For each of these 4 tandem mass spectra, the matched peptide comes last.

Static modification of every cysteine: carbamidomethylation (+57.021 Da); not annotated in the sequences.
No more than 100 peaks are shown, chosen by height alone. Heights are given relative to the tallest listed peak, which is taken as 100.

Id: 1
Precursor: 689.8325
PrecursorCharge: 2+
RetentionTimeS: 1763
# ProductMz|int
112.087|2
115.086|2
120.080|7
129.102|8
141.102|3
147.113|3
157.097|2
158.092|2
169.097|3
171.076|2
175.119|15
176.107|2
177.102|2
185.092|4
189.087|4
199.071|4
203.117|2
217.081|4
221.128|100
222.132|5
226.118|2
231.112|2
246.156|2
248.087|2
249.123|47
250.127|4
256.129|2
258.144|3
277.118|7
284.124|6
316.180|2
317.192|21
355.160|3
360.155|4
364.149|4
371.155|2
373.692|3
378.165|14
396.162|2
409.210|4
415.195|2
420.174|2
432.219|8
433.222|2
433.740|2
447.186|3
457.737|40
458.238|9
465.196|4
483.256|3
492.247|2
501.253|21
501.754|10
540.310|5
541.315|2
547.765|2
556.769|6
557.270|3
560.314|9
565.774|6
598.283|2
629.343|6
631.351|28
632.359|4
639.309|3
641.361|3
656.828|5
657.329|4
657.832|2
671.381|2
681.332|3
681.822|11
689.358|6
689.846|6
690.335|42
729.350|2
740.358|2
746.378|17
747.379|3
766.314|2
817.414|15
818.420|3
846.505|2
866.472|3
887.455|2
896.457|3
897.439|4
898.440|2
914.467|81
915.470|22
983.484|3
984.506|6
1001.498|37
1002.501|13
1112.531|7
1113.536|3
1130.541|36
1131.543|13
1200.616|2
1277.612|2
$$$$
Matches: {"TFESPADAKDAAR": 0.99}
Ions assigned:
112.09: imm R-NH3
120.08: imm F
141.10: PA-CO internal
157.10: SP-CO internal
158.09: y1-NH3
169.10: PA internal
175.12: y1
185.09: SP internal
189.09: ES-CO internal
199.07: ES-H2O internal
217.08: ES internal
221.13: a2
222.13: a2 isotope
231.11: b2-H2O
246.16: y2
249.12: b2
250.13: b2 isotope
256.13: SPA internal
277.12: FE internal
284.12: PAD internal
316.18: y6^2
317.19: y3
355.16: PADA internal
360.16: b3-H2O
364.15: FES internal
371.16: SPAD internal
373.69: y7^2
378.17: b3
409.21: y8^2
415.20: y4-NH3
432.22: y4
433.22: y4 isotope
447.19: b4-H2O
457.74: y9^2
458.24: y9^2 isotope
465.20: b4
483.26: PADAK internal
492.25: y10-H2O^2
501.25: y10^2
501.75: y10^2 isotope
556.77: y11-H2O^2
557.27: y11-H2O^2 isotope
560.31: y5
565.77: y11^2
598.28: PADAKD internal
631.35: y6
632.36: y6 isotope
639.31: y12^2
729.35: y7-NH3
746.38: y7
747.38: y7 isotope
817.41: y8
818.42: y8 isotope
896.46: y9-H2O
897.44: y9-NH3
898.44: y9-NH3 isotope
914.47: y9
915.47: y9 isotope
983.48: y10-H2O
1001.50: y10
1002.50: y10 isotope
1112.53: y11-H2O
1113.54: y11-H2O isotope
1130.54: y11
1131.54: y11 isotope
1277.61: y12

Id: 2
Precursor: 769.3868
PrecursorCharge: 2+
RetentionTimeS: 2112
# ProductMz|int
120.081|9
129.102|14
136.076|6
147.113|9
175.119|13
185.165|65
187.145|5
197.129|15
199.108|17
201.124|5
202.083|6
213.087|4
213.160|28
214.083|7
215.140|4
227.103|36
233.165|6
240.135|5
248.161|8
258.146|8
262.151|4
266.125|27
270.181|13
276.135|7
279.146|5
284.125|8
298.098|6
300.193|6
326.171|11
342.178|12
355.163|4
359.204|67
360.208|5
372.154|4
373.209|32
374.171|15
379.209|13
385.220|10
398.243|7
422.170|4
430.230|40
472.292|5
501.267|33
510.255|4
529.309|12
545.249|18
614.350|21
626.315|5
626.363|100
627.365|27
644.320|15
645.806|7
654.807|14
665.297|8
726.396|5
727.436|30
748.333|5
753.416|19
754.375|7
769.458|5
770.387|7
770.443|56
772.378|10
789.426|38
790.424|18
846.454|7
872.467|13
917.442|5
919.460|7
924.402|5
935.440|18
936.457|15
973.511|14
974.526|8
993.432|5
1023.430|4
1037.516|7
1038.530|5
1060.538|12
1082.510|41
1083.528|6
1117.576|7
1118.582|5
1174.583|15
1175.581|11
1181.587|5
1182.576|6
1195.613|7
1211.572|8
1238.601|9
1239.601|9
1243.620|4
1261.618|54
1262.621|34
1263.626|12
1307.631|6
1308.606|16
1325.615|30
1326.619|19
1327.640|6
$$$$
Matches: {"VLSGGSTM[+15.9949]YPGLPSR": 0.99}
Ions assigned:
136.08: imm Y
175.12: y1
185.17: a2
202.08: SGG internal
213.16: b2
240.14: LSG-H2O internal
258.15: LSG internal
262.15: y2
300.19: b3
342.18: y3-NH3
359.20: y3
360.21: y3 isotope
472.29: y4
501.27: b6
510.26: y9-H2O^2
529.31: y5
626.36: y6
627.37: y6 isotope
789.43: y7
790.42: y7 isotope
872.47: y8-CH4SO
936.46: y8
973.51: y9-CH4SO
1037.52: y9
1060.54: y10-CH4SO
1174.58: y12-CH4SO
1175.58: y12-CH4SO isotope
1261.62: y13-CH4SO
1262.62: y13-CH4SO isotope
1263.63: y13-CH4SO 2nd isotope
1325.62: y13
1326.62: y13 isotope

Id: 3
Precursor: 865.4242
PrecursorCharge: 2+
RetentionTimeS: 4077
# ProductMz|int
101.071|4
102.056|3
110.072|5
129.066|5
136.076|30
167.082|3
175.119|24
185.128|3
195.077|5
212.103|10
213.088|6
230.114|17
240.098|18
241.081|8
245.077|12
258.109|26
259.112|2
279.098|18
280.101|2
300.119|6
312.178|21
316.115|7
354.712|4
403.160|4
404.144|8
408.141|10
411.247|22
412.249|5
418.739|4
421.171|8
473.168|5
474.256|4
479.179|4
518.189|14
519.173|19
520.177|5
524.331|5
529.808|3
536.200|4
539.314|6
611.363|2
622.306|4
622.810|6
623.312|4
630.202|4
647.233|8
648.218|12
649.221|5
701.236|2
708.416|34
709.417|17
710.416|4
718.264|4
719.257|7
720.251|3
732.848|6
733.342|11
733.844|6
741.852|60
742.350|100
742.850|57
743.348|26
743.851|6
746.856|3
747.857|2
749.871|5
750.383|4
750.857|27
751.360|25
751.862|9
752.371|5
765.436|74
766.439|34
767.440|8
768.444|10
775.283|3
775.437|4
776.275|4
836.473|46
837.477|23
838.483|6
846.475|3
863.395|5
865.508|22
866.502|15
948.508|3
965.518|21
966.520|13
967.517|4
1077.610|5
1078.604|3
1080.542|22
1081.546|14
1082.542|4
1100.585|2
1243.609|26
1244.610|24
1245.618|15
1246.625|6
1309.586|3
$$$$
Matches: {"TKQEYDEAGPSIVHR": 0.90}
Ions assigned:
101.07: imm Q
102.06: imm E
110.07: imm H
129.07: AG internal
136.08: imm Y
175.12: y1
230.11: QE-CO internal
240.10: QE-H2O internal
245.08: DE internal
258.11: QE internal
259.11: QE internal isotope
279.10: YD internal
280.10: YD internal isotope
312.18: y2
316.12: DEA internal
403.16: QEY-H2O internal
408.14: EYD internal
411.25: y3
412.25: y3 isotope
418.74: y8^2
421.17: QEY internal
474.26: y9-H2O^2
479.18: YDEA internal
524.33: y4
536.20: QEYD internal
611.36: y5
622.31: y11^2
622.81: y11^2 isotope
623.31: y11^2 2nd isotope
708.42: y6
709.42: y6 isotope
710.42: y6 2nd isotope
741.85: y13-H2O^2
742.35: y13-NH3^2
742.85: y13-NH3^2 isotope
743.35: y13-NH3^2 2nd isotope
743.85: y13-NH3^2 3rd isotope
750.86: y13^2
751.36: y13^2 isotope
751.86: y13^2 2nd isotope
752.37: y13^2 3rd isotope
765.44: y7
766.44: y7 isotope
767.44: y7 2nd isotope
836.47: y8
837.48: y8 isotope
838.48: y8 2nd isotope
965.52: y9
966.52: y9 isotope
967.52: y9 2nd isotope
1080.54: y10
1081.55: y10 isotope
1082.54: y10 2nd isotope
1243.61: y11
1244.61: y11 isotope
1245.62: y11 2nd isotope
1246.63: y11 3rd isotope

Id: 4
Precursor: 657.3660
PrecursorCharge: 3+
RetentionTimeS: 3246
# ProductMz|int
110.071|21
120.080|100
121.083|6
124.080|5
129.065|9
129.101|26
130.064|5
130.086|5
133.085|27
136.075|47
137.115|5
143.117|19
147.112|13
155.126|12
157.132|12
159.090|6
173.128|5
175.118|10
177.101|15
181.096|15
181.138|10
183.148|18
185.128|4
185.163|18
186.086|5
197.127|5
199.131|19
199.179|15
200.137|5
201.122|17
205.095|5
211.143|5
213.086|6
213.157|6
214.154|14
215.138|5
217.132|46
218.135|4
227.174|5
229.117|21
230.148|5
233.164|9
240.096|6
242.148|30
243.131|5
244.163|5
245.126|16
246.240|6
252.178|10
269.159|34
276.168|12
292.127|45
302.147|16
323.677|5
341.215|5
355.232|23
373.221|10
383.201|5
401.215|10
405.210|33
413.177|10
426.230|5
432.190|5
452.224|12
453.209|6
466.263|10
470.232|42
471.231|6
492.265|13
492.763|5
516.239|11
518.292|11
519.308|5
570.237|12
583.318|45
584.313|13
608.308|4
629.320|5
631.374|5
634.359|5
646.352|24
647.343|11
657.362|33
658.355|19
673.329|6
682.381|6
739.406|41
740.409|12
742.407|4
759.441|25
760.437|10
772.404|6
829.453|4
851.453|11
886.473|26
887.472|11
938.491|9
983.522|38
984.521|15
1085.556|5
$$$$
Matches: {"YQLLQLVEPFGVISNHL": 0.99}
Ions assigned:
110.07: imm H
120.08: imm F
121.08: imm F isotope
136.08: imm Y
173.13: IS-CO internal
177.10: FG-CO internal
185.16: LV-CO internal
199.18: LL-CO internal
201.12: IS internal
205.10: FG internal
213.16: LV internal
214.15: QL-CO internal
217.13: PF-CO internal
218.14: PF-CO internal isotope
227.17: LL internal
229.12: VE internal
242.15: QL internal
245.13: PF internal
269.16: y2
292.13: b2
302.15: PFG internal
341.22: QLV internal
355.23: QLL internal
383.20: y3
401.22: PFGV internal
405.21: b3
452.22: y4-H2O
453.21: y4-NH3
470.23: y4
471.23: y4 isotope
492.27: y9^2
492.76: y9^2 isotope
518.29: b4
583.32: y5
629.32: b5-NH3
646.35: b5
657.36: p^3
682.38: y6
739.41: y7
740.41: y7 isotope
742.41: b6-NH3
759.44: b6
886.47: y8
887.47: y8 isotope
983.52: y9
984.52: y9 isotope

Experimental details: The sample comes from Homo sapiens. For these spectra the fragmentation method was HCD.